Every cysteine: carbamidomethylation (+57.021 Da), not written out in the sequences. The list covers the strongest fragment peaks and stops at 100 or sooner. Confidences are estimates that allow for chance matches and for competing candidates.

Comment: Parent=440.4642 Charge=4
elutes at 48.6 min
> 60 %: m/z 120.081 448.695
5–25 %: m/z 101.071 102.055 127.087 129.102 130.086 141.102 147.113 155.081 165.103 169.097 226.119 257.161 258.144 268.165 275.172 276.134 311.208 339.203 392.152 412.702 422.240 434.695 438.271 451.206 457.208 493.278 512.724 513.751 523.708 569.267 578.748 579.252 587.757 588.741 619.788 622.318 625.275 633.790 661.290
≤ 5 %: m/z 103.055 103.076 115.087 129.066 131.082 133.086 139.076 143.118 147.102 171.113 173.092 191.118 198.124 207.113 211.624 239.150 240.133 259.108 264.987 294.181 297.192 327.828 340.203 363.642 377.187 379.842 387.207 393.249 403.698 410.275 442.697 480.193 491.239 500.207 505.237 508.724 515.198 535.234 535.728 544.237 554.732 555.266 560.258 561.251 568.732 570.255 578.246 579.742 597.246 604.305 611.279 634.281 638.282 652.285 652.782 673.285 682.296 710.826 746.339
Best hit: LGPAVFSADIQEAFQK with a calcium ion in place of two protons (+37.947 Da) (unlocalised)
Reliability: probable
Observed mass: 1757.828 Da
Identified fragments: imm(Q) 101.071, imm(E) 102.055, imm(F) 120.081, y1-18 129.102, y1-17 130.086, a2 143.118, y1 147.113, b2 171.113, y3(2+) 211.624, internal GPA 226.119, y2-18 257.161, y2-17 258.144, b3 268.165, y2 275.172, a4 311.208, b4 339.203, a5 410.275, y3 422.240, b5 438.271, y4 493.278, y8-17(2+) 500.207, y8(2+) 508.724, y9-18(2+) 535.234, y9-17(2+) 535.728, y9(2+) 544.237, y10-18(2+) 578.748, y10-18(2+) M+1 579.252, y10(2+) 587.757, y5-18 604.305, y5 622.318, y11-18(2+) 652.285, y11-17(2+) 652.782, y11(2+) 661.290, y12(2+) 710.826, y13(2+) 746.339

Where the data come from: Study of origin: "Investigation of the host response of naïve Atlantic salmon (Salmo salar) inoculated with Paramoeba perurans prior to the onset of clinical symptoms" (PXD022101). Sample origin: Salmo salar. Experimental condition: material: blood serum. The protease here was trypsin. Spectra from Q Exactive, fragmentation method HCD.